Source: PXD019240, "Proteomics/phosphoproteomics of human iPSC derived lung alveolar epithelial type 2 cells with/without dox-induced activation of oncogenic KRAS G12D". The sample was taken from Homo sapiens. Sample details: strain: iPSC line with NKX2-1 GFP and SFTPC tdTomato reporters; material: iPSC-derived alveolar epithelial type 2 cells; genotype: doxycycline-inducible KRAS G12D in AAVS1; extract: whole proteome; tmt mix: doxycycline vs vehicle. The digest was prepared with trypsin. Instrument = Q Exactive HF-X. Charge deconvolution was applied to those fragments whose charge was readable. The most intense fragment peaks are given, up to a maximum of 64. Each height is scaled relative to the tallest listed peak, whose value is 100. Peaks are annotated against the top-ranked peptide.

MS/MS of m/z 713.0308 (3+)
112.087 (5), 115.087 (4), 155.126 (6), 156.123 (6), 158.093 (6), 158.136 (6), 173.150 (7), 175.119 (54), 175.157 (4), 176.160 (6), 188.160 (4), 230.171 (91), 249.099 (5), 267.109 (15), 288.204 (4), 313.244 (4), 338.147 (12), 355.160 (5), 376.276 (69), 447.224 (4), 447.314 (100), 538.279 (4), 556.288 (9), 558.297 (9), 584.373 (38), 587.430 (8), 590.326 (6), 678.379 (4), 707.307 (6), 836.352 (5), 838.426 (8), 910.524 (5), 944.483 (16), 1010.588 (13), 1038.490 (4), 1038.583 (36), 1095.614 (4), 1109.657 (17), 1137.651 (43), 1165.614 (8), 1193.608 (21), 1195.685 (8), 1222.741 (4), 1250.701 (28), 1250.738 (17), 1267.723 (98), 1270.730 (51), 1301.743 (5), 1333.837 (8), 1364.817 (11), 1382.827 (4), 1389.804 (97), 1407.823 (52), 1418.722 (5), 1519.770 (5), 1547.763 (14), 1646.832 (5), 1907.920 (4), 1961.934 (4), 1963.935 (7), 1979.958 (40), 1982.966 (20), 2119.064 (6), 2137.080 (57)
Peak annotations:
- cleaved tag, 230.171
- precursor, 2137.080
- y1, 175.119
- b6, 1193.608
- y8, 944.483
- b9, 1547.763
- a6, 1165.614
- y5, 590.326
- y1-NH3, 158.093
- b4, 707.307
- b8, 1418.722
- a9, 1519.770
- y9, 1301.743
- b10, 1646.832
- b5, 836.352
- R-NH3 immonium, 112.087
- b2, 447.224
Top candidate: [+229.1629]-GC[+57.0215]MEEK[+229.1629]PQEVQTSR [90%]
Calculated mass: 2136.0709 Da | Mass error: -0.2 ppm | Intensity explained: 25% | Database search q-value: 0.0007 | Protein: NAD-dependent protein deacetylase sirtuin-1 (SIRT1, Q96EB6) | Protein's organism: Homo sapiens | Neutral mass: 2136.071 Da | Residues the ladder does not order: G1-C2, M3-E4, P7-Q8, Q11-S13